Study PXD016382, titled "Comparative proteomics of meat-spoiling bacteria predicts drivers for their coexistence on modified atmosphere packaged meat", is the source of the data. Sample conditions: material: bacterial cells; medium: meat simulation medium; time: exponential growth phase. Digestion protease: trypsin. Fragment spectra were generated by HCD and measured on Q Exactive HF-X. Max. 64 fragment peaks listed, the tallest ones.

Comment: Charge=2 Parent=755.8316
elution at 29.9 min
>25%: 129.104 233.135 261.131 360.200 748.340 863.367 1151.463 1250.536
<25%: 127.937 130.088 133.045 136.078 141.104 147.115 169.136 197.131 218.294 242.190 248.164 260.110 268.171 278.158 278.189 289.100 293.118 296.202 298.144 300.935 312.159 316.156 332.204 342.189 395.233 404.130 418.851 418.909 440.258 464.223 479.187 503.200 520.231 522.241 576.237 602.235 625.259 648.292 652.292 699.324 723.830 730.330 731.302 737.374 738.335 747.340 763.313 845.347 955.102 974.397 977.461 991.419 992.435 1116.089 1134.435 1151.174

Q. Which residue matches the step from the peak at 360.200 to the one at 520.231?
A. The residue mass of cysteine (C) with carbamidomethylation is 160.031, which matches the gap of 160.031.

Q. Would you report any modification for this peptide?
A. Yes, namely oxidation on M1, carbamidomethylation on C4 and carbamidomethylation on C9.

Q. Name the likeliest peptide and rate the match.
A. M(+15.99)LVC(+57.02)QDPEC(+57.02)NTK - 99%

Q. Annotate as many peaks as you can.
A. y1-H2O 129.104 | y1-NH3 130.088 | C(cam) immonium 133.045 | y1 147.115 | b2-CH4SO 197.131 | a2 233.135 | y2 248.164 | int. VC(+57.02) 260.110 | b2 261.131 | int. C(+57.02)Q 289.100 | b3-CH4SO 296.202 | a3 332.204 | b3-H2O 342.189 | b3 360.200 | int. C(+57.02)QD 404.130 | int. VC(+57.02)QD 503.200 | b4 520.231 | y4 522.241 | y9 2+ 576.237 | int. PEC(+57.02)NT 602.235 | b5 648.292 | b6-CH4SO 699.324 | p-CH4SO 2+ 723.830 | y6-H2O 730.330 | y6 748.340 | b6 763.313 | y7-H2O 845.347 | y7 863.367 | y8-NH3 974.397 | y8 991.419 | y9-NH3 1134.435 | y9 1151.463 | y10 1250.536

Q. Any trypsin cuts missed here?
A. No site was missed.

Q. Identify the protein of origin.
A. DNA topoisomerase 3 (topB, A0A2X0QJF9, Brochothrix thermosphacta), residues 620 to 631.

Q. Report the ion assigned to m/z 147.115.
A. That peak, m/z 147.115, is y1: the last residue (K), charge 1+.

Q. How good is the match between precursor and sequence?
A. m/z (calc) = 755.8204; error = +14.9 ppm.